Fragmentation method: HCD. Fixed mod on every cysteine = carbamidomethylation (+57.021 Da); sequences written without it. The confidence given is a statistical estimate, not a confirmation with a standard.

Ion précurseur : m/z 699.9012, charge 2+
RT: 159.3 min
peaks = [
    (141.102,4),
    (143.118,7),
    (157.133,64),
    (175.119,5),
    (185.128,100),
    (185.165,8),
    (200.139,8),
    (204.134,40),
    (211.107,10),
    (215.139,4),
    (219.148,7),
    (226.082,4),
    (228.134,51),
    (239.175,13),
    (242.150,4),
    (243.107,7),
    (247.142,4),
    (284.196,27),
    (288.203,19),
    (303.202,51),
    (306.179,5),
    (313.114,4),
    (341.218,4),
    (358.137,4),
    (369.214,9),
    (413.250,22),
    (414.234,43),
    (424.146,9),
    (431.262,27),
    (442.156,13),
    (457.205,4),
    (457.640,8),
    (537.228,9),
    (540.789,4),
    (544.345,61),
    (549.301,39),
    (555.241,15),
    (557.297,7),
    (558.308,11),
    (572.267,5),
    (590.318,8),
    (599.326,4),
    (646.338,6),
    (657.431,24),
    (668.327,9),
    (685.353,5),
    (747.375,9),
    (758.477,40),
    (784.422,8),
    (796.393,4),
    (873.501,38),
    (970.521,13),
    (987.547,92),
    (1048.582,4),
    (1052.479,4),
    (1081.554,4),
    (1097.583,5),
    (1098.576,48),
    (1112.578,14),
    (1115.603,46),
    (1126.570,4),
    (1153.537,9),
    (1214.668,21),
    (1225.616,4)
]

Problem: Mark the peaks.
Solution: y2+ +KG (204.134); y3+ +V (303.202); y4+ +Q (431.262); y5+ +L (544.345); y6+ +L (657.431); y7+ +T (758.477); y8+ +D (873.501); y9+ +N (987.547); y10+ +Q (1115.603); y10++ (558.308); y11+ +V (1214.668); b2+ +AL (185.128); b3+ +V (284.196); y4-H2O+ (413.250); y4-NH3+ (414.234); y9-NH3+ (970.521); y10-NH3+ (1098.576); y10-H2O++ (549.301); y11-NH3++ (599.326); a2+ (157.133); int(VQ-CO) (200.139); int(TL) (215.139); int(VQ) (228.134); int(LQ) (242.150); int(QN) (243.107); int(LVQ) (341.218); int(QND) (358.137); int(VQND) (457.205)

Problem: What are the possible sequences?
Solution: ALVQNDTLLQVKG, 0.99